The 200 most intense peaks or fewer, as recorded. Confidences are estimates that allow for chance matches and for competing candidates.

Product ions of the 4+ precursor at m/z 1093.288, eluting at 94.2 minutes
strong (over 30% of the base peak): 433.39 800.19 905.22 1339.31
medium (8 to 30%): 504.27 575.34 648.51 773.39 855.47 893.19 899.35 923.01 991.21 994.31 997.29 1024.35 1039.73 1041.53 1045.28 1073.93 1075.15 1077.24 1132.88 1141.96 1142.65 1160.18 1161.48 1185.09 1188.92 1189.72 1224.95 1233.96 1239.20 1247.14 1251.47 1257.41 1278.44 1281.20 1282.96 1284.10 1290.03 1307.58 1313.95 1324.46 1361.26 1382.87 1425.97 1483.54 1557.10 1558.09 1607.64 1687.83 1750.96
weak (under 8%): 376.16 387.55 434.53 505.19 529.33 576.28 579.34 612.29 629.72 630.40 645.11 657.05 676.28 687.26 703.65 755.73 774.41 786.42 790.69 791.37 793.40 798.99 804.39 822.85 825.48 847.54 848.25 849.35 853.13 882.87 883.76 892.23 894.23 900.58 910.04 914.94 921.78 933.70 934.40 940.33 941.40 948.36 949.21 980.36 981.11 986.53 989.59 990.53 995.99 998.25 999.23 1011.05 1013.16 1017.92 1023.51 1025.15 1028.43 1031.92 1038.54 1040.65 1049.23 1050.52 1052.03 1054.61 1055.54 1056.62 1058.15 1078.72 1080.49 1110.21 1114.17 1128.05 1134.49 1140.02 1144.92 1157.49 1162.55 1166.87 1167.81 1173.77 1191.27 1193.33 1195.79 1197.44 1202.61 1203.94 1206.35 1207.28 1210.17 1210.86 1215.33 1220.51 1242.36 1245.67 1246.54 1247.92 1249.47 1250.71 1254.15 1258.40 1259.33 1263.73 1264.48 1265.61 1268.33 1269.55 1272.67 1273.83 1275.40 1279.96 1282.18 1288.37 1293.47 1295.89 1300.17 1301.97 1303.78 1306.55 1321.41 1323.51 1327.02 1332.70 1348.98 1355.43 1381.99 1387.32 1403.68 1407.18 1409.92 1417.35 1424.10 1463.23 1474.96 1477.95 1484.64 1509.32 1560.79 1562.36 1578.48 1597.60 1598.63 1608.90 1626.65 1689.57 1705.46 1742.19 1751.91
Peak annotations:
  376.16 y1 +K[TMT6plex]
  433.39 y2 +G
  504.27 y3 +A
  575.34 y4 +A
  676.28 y5 +T
  773.39 y6 +P
  1157.49 y9 +C[Carbamidomethyl]GS[Phospho]
  1607.64 y13
  529.33 b3 +[TMT6plex]-EGI
  630.40 b4 +T
  687.26 b5 +G
  800.19 b12(2+)
  905.22 b14(2+) +PI
  1039.73 b17(2+) +GPD
  1132.88 b19(2+) +DA
  1247.14 b21(2+) +ID
  1425.97 b25(2+)
  1483.54 b26(2+) +D
  1307.58 y11-H3PO4
  855.47 y15-H3PO4(2+)
  997.29 y8 or y17(2+)
  434.53 y2+i
  505.19 y3+i
  576.28 y4+i
  774.41 y6+i
Best candidate: [TMT6plex]-EGITGPPADSSK[TMT6plex]PIGPDDAIDALSSDFTC[Carbamidomethyl]GS[Phospho]PTAAGK[TMT6plex]
Confidence in the match: probable
Modifications: a TMT 6/10/11-plex tag on the N-terminus, a TMT 6/10/11-plex tag on K12, carbamidomethylation on C29, phosphorylation on S31 and a TMT 6/10/11-plex tag on K37
Molecular formula: C176[13C]12H301N43[15N]3O68PS
Calculated monoisotopic mass: 4369.1281 Da
Intensity explained: 24%
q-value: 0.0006
Source protein: Calpastatin (CAST, P20810)
Protein positions: 213-249
Precursor neutral mass: 4369.123 Da
Order not fixed by the main ion series: E1-I3, P6-K12, P13-I14, G15-D17, D18-A19, I20-D21, A22-S24, F27-T28, C29-S31

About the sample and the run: Sample: Homo sapiens. Sample conditions: strain: HEK293T; material: cells; extract: phosphopeptide enrichment (Fe-NTA); fraction: 6. The sample was digested using trypsin. The fragmentation method was CID, and the measurements were made on Orbitrap Fusion Lumos. Fragments were measured at unit resolution, so match them within 0.5 m/z.